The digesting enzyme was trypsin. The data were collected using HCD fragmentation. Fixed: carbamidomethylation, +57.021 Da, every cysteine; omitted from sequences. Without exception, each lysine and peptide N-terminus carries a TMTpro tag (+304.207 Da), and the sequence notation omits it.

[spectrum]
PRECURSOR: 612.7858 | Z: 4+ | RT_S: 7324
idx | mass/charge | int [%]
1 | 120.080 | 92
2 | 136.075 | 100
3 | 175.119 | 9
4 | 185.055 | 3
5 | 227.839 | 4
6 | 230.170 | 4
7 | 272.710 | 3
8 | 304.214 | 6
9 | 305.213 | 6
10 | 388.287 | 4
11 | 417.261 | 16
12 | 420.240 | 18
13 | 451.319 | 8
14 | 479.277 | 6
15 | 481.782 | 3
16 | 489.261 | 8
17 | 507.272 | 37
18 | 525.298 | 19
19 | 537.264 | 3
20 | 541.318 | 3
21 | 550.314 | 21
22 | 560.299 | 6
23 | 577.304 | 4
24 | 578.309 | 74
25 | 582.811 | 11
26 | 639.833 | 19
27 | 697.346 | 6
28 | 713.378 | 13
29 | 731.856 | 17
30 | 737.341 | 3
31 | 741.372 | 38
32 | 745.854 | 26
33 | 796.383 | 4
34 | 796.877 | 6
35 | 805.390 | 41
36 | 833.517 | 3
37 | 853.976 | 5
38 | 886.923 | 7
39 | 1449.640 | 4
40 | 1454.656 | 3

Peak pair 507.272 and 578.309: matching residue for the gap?
The separation is 71.037, consistent with alanine (A) at residue mass 71.037.

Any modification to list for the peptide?
Yes. To be listed: phosphorylation on S6.

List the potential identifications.
DSAYFS[+79.9663]DNDSEPEKR
Confidence: 99%
Lower-ranked matches: none close

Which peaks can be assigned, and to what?
120.08 = immonium F, 136.08 = immonium Y, 175.12 = y_1, 304.21 = y_2++, 305.21 = tag ion, 417.26 = y_4++, 420.24 = b_1, 479.28 = a_2, 481.78 = y_5++, 489.26 = b_2-H2O, 507.27 = b_2, 525.30 = y_6++, 550.31 = a_3, 560.30 = b_3-H2O, 578.31 = b_3, 582.81 = y_7++, 639.83 = y_8++, 697.35 = y_9++, 713.38 = a_4, 731.86 = y_10-H3PO4++, 741.37 = b_4, 805.39 = y_11-H3PO4++, 833.52 = y_4, 886.92 = y_12-H3PO4++

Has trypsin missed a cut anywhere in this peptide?
Yes, 1; the enzyme did not cut after K14.

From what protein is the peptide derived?
Serine/threonine-protein kinase LMTK2 (LMTK2, Q8IWU2), residues 1102 to 1116.